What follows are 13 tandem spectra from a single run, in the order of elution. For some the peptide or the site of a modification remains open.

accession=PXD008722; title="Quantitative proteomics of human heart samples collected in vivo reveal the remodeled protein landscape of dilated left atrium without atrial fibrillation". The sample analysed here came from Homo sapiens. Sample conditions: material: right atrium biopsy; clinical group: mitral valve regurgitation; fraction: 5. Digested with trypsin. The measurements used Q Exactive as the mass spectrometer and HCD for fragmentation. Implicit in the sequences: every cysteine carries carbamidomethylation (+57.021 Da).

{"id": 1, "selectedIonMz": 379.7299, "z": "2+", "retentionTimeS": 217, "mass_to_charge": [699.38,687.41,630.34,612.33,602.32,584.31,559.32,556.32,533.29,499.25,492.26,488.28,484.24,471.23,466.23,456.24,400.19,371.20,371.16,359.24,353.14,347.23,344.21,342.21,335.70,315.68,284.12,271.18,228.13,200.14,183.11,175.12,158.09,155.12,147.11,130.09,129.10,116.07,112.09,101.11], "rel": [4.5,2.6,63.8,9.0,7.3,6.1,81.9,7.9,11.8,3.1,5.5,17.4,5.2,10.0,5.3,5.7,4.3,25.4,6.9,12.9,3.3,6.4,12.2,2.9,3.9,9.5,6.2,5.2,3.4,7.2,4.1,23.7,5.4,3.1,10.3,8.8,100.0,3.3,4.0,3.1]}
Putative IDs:
* AKAEAIR - 80%
* something else - 20%
Fragment ions:
ion	m/z
y5	559.32
y1	175.12
y4	488.28
y3	359.24
y6^2	344.21
b2	200.14
y1-17	158.09
b3	271.18
b2-17	183.11
imm R-17	112.09
y6-17^2	335.70
imm K	101.11
y3-17	342.21
y6	687.41
Further peaks fit a co-eluting peptide: KPGESLK/2 at m/z 379.72, with y1 147.11, y3 347.23, b5 499.25, y5 533.29, b6 612.33, y6 630.34

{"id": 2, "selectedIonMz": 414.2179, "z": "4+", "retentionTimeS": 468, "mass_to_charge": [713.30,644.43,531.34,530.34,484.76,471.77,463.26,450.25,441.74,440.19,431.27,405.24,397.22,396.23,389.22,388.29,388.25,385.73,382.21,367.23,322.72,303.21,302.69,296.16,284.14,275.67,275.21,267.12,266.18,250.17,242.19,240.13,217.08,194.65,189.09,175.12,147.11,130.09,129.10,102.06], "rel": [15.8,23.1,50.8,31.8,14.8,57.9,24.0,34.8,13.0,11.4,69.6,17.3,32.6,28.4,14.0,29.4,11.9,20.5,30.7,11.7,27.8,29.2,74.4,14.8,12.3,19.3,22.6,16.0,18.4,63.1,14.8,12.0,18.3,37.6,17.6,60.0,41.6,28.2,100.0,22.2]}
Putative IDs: unknown

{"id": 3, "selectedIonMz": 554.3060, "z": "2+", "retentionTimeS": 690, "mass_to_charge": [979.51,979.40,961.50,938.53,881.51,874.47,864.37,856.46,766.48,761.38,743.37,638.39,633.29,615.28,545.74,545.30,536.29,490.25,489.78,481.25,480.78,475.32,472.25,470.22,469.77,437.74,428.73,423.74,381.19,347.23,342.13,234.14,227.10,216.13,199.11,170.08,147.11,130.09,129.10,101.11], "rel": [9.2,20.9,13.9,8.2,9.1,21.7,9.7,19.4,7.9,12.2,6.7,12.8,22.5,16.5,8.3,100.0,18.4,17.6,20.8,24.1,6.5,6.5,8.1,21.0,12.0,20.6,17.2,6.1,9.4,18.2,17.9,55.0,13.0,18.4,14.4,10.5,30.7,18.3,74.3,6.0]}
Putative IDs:
* KDVDGVFLSK - 60%
* something else - 40%
Fragment ions:
ion	m/z
prec-18^2	545.30
y1-18	129.10
y2	234.14
y1	147.11
b9^2	481.25
b8	874.47
b8^2	437.74
b8-18	856.46
a2	216.13
y1-17	130.09
y3	347.23
y9^2	490.25
b8-18^2	428.73
b9	961.50
b2-17	227.10
b7	761.38
b7^2	381.19
y9	979.51
b9-18^2	472.25
b7-18	743.37
y8-18^2	423.74
a1	101.11

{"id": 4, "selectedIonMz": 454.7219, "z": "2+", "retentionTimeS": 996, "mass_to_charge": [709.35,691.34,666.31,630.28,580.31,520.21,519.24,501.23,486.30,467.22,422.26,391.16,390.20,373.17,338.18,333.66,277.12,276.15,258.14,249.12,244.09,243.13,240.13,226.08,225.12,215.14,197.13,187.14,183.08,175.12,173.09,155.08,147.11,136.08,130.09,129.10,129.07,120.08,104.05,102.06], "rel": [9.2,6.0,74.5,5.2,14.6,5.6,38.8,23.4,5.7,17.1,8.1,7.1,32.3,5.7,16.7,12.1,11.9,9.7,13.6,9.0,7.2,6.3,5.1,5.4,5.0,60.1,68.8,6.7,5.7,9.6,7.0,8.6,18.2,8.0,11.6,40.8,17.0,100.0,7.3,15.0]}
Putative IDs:
* [Acetyl]-FSLEENK - 50%
* [Acetyl]-FSLENEK - 10%
* something else - 40%
Fragment ions (best match):
ion	m/z
imm F	120.08
y1-18	129.10
b4	519.24
b3	390.20
b4-18	501.23
y1	147.11
imm E	102.06
b2	277.12
y1-17	130.09
a2	249.12
y3-17	373.17
b5-18	630.28

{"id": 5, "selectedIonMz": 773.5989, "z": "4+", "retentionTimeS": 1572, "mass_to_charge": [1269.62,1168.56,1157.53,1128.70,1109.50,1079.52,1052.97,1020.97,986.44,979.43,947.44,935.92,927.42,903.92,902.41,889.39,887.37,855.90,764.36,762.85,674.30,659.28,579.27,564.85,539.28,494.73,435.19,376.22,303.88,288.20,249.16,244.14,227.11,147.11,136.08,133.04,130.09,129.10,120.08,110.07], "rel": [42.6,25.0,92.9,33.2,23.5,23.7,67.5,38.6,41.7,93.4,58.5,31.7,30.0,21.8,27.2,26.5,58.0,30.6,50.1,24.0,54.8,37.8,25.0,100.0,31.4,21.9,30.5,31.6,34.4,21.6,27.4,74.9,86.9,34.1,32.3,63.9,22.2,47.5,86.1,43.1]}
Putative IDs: unknown

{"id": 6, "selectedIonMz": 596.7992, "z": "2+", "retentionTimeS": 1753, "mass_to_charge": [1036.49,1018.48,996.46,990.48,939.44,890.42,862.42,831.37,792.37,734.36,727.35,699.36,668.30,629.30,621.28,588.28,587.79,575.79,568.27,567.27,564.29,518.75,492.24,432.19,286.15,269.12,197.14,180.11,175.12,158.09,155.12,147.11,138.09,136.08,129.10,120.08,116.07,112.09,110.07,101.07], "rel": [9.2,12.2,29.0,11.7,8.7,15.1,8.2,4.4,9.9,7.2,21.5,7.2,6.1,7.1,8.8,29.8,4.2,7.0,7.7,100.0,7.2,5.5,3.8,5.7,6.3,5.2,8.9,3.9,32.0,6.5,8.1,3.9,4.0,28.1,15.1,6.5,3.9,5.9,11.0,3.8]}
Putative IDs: unknown

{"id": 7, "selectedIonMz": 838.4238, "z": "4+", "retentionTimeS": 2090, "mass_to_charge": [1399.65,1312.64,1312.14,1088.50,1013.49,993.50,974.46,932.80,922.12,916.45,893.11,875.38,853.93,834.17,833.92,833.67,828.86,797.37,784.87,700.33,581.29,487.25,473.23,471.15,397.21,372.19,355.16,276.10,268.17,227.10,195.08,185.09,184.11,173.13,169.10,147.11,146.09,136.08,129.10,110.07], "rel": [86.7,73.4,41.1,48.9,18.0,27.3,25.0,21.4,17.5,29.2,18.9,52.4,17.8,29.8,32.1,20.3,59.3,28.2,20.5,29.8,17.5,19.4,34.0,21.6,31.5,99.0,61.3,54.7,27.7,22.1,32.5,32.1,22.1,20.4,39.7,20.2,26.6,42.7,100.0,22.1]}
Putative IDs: unassigned

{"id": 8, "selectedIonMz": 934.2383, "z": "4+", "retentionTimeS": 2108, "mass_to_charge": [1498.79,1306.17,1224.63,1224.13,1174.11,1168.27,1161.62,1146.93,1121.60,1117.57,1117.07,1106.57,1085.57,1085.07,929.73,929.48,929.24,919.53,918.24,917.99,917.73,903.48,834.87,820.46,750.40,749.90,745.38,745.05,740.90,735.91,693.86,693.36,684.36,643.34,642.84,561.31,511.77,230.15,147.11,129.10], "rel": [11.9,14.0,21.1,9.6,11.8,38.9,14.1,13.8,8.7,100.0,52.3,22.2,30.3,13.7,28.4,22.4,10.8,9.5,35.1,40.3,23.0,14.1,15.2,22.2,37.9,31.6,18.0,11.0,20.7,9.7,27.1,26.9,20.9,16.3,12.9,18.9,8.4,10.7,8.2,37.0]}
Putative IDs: no peptide assigned

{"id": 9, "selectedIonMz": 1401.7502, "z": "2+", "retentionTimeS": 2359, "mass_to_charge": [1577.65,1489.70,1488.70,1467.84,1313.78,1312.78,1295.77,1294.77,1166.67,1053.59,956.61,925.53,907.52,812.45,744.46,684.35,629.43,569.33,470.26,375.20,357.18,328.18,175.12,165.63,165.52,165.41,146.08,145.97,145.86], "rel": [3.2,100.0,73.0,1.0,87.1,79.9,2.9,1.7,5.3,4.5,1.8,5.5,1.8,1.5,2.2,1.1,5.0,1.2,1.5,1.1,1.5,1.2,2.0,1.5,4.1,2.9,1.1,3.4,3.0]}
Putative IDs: no confident match

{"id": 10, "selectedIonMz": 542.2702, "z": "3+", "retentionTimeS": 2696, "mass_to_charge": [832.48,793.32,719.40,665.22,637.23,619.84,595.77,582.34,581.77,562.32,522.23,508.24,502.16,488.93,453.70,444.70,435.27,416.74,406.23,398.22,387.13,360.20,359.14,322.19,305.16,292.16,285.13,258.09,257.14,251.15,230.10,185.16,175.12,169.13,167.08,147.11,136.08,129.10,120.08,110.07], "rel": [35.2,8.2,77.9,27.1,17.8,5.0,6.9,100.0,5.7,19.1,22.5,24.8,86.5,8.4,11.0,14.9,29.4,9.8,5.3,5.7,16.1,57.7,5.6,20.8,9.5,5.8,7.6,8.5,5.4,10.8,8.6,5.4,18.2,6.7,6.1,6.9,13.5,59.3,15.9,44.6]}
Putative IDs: no peptide assigned

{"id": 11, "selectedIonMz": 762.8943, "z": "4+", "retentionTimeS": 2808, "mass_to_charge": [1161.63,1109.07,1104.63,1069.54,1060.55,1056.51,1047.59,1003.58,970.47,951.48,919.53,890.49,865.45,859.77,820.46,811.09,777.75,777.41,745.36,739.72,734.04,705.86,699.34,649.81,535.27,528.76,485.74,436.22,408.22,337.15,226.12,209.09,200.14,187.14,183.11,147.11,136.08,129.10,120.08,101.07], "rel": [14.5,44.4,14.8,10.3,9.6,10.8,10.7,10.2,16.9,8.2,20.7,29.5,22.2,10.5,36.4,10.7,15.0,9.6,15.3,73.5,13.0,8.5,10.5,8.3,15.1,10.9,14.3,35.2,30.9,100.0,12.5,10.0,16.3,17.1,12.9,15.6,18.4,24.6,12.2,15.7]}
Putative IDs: unidentified
Some peaks fit a peptide that may have been co-isolated: SGPHPPATPQVLTIGSQVATLSK/3 at m/z 762.75, with y1 147.11, b8 745.36, y9 890.49, b10 970.47, y10 1003.58, b11 1069.54, y11 1104.63

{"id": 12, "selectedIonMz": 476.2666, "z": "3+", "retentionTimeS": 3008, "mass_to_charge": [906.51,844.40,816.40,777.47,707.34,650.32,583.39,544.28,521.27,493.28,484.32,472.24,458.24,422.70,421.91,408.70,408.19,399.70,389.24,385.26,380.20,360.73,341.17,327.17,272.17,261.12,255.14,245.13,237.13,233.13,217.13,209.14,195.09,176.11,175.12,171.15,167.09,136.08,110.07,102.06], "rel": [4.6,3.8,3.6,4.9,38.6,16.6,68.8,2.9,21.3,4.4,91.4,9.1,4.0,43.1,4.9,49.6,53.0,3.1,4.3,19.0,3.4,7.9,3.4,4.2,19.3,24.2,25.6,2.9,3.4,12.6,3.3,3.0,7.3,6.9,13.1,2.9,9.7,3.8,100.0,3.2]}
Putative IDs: unassigned

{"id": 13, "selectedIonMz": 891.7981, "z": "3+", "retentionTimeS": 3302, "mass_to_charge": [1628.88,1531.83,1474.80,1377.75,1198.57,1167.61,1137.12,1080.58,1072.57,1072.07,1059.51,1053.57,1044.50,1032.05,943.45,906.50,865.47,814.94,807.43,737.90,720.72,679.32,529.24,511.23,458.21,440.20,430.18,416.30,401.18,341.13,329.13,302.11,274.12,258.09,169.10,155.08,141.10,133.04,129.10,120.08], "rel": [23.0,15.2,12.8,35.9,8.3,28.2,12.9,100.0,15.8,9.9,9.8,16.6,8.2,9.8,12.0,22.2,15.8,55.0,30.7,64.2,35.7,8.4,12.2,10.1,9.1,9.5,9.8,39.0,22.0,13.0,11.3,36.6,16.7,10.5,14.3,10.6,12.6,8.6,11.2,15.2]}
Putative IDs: none found